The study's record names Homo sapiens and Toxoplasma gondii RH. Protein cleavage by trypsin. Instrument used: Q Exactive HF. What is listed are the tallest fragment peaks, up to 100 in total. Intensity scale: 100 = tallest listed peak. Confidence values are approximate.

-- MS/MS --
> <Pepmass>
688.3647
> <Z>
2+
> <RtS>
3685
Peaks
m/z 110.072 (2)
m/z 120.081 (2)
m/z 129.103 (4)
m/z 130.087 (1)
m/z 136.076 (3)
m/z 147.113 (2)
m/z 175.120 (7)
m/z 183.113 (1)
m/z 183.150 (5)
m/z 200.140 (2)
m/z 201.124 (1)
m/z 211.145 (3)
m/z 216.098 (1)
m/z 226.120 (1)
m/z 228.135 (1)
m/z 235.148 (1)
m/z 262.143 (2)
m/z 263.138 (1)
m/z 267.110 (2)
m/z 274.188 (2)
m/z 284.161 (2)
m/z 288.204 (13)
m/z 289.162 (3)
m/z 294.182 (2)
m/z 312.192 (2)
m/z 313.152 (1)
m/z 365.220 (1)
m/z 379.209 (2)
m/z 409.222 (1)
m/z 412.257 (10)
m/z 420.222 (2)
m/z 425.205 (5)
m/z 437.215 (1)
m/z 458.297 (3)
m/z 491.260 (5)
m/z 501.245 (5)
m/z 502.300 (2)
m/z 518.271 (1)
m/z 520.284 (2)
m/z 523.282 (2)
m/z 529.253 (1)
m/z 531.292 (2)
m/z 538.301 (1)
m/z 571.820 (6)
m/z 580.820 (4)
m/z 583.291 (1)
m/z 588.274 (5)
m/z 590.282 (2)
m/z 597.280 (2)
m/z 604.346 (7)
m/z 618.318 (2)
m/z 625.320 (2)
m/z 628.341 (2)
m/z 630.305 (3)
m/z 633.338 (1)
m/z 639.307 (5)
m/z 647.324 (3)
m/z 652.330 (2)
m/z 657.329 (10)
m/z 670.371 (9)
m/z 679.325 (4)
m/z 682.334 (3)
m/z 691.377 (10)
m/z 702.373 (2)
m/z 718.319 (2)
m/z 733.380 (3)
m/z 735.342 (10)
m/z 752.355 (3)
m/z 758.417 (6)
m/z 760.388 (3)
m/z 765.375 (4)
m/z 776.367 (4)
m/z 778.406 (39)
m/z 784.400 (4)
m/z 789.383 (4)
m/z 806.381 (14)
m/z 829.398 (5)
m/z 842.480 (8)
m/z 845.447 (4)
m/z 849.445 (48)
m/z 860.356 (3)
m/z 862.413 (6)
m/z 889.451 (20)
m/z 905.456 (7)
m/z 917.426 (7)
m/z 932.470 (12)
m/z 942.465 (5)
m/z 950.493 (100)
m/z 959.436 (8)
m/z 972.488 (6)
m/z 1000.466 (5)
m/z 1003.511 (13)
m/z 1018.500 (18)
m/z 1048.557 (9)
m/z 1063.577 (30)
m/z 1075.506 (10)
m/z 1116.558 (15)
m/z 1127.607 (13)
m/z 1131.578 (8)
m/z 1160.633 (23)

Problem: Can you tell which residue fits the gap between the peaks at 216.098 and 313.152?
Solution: The gap equals 97.054 and corresponds to proline (P), which has a residue mass of 97.053.

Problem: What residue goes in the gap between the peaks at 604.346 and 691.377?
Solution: Here the gap is 87.031, a match for serine (S) with its residue mass of 87.032.

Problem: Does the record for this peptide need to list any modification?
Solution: None.

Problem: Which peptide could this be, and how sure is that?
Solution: SGAPLTASSLASASR (firm)

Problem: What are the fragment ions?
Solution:
175.120  y1
183.113  int(SL-18)
183.150  int(PL-28)
201.124  int(SL)
211.145  int(PL)
216.098  b3
226.120  int(GAP)
294.182  int(PLT-18)
312.192  int(PLT)
313.152  b4
420.222  y4
491.260  y5
523.282  y11-18^2+
571.820  y12-18^2+
580.820  y12^2+
604.346  y6
691.377  y7
778.406  y8
849.445  y9
950.493  y10
1063.577  y11
1160.633  y12

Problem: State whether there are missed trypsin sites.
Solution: Missed sites: 0.

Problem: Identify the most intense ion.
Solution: The ion observed at m/z 950.493 is y10. It represents the last 10 residues (TASSLASASR), charge 1+.